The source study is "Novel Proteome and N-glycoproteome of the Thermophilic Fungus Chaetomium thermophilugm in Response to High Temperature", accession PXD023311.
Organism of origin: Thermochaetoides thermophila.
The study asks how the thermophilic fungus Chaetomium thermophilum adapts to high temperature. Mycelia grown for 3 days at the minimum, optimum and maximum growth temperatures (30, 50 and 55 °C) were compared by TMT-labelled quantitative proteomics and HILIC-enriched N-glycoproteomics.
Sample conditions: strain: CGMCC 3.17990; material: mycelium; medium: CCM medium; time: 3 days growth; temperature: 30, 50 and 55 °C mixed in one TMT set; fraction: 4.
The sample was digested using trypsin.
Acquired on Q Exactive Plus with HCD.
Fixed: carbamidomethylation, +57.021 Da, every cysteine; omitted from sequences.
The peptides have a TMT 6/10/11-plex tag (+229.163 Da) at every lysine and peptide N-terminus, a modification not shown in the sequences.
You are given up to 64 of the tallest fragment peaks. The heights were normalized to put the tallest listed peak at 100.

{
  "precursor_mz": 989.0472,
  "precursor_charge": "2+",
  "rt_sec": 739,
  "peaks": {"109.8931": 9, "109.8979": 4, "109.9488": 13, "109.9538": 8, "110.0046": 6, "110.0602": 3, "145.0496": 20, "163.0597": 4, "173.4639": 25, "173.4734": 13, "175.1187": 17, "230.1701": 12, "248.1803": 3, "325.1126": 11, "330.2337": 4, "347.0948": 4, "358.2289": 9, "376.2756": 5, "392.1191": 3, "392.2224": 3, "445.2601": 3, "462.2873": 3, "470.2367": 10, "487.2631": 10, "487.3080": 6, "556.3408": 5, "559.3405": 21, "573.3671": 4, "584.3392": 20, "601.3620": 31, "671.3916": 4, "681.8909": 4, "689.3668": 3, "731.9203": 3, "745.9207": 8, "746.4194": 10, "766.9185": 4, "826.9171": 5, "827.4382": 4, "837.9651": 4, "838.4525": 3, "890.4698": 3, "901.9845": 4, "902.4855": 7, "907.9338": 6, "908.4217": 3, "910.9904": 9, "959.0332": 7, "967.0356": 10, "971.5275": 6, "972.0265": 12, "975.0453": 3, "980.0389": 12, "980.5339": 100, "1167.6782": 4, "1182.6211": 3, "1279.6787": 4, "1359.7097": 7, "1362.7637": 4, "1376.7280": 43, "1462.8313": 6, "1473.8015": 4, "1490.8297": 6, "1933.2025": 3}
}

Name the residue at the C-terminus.
Arginine, symbol R.

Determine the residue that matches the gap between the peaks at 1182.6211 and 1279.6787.
The interval measures 97.0576 and matches proline (P), residue mass 97.0528.

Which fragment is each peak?
mz,ion
175.12,y1
487.26,y4
1182.62,y10
1279.68,y11
1376.73,y12
766.92,y13²⁺
358.23,b1
445.26,b2
601.36,b3
1362.76,b10
681.89,b10²⁺
1490.83,b11
745.92,b11²⁺
837.97,b13²⁺
901.98,b14²⁺
470.24,y4-NH3
838.45,y7-H2O
1359.71,y12-NH3
584.34,b3-NH3
1473.80,b11-NH3
330.23,a1
573.37,a3
1462.83,a11
980.04,p-H2O²⁺
980.53,p-NH3²⁺
230.17,tag ion
746.42,b11²⁺ iso1
902.49,b14²⁺ iso1

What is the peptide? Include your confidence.
QSRPPPTQLQQPSQR
Match confidence: 99%

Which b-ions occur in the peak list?
b1, b2, b3, b10, b11, b13 and b14.

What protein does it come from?
Uncharacterized protein (CTHT_0011520, G0S0W9, Chaetomium thermophilum), residues 1747 to 1761.